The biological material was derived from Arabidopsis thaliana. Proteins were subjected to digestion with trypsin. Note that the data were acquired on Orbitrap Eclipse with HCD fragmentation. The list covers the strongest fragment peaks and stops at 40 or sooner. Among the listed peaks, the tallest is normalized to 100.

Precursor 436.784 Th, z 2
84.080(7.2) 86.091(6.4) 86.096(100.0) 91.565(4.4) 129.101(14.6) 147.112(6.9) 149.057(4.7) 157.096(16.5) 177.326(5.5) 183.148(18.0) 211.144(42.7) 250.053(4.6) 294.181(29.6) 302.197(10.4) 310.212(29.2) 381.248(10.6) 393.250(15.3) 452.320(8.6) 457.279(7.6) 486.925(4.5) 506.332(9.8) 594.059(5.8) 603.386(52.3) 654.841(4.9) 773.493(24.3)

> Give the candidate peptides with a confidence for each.
- VGLPLVFK (0.99)

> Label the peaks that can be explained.
mz,ion
84.080,Imm-K-NH3
86.096,Imm-L/I
129.101,a2
147.112,y1
157.096,b2
183.148,internal-LP-CO
211.144,internal-LP
294.181,y2
302.197,y5^2+
310.212,internal-PLV
381.248,internal-GLPL
393.250,y3
457.279,internal-PLVF
506.332,y4
603.386,y5
773.493,y7

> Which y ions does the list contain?
y1, y2, y3, y4, y5 and y7.

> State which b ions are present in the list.
b2.